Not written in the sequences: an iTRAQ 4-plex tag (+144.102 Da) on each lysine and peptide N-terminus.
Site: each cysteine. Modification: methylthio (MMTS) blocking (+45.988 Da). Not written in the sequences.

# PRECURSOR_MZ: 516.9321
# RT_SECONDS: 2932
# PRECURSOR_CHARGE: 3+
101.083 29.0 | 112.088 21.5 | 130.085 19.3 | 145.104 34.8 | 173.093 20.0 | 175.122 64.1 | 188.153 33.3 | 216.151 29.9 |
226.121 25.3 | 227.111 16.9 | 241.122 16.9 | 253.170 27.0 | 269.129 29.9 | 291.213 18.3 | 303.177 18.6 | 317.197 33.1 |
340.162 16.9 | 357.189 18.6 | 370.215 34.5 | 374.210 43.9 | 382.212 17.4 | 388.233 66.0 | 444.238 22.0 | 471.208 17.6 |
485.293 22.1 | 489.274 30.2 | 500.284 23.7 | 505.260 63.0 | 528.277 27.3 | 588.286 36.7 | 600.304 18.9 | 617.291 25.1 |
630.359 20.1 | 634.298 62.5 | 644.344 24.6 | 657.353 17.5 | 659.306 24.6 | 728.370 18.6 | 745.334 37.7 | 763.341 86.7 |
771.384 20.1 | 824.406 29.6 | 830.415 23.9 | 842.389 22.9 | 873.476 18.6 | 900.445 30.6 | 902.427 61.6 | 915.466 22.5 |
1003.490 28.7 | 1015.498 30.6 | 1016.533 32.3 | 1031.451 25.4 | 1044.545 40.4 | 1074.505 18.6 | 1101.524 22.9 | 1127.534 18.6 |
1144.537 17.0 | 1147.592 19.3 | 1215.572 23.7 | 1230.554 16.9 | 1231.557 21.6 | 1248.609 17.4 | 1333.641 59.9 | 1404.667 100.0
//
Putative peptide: ATAELREEMAQR (secure, 99%)
Molecular formula: C60[13C]3H109N20[15N]O22S
Theoretical neutral mass: 1547.7848 Da
Intensity explained: 48%
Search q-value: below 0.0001
Source protein: FAD-dependent thymidylate synthase (thyX, A0A2W1K5Z5)
Residues: 7-18
Assigned peaks:
Imm-R-17 112.088
TA internal 173.093
y1 175.122
a1 188.153
y2 303.177
b2 317.197
y3-17 357.189
b3-18 370.215
y3 374.210
b3 388.233
y4 505.260
ELRE internal 528.277
b9^2 588.286
b5 630.359
y5 634.298
y6-18 745.334
y6 763.341
y7-17 902.427
y8-17 1015.498
b8 1044.545
y9-17 1144.537
y10-17 1215.572
y11 1333.641

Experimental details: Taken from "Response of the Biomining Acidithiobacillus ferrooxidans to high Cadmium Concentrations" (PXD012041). The sample was obtained from Acidithiobacillus ferrooxidans ATCC 53993. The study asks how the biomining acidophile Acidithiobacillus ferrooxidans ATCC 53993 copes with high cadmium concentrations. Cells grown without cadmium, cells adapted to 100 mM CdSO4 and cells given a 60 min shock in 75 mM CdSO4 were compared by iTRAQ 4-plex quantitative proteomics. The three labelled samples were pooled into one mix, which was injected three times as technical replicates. Recorded for this sample: strain: ATCC 53993; material: cells; itraq mix: control (114), adapted to 100 mM CdSO4 (115), 60 min shock in 75 mM CdSO4 (116). Proteolysis: trypsin. Mass spectrometer: TripleTOF 5600.